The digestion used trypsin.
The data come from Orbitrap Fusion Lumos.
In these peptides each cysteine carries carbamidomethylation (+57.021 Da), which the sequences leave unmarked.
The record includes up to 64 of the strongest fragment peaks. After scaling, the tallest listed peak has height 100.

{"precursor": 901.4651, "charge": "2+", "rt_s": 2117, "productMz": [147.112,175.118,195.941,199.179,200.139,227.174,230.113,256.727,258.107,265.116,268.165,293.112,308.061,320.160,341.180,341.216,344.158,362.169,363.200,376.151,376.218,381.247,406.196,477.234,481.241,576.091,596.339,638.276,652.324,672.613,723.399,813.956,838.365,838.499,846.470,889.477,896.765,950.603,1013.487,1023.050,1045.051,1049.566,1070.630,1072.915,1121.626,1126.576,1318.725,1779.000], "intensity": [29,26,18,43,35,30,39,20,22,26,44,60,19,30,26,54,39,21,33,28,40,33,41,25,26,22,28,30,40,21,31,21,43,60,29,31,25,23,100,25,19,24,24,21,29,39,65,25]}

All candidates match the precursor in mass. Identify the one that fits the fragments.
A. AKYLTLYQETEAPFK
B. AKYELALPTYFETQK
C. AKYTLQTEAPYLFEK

Option B.

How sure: very strong
Peaks accounted for: 147.112 y1 | 200.139 b2 | 363.200 b3 | 376.218 y3 | 652.324 y5 | 1013.487 y8 | 1126.576 y9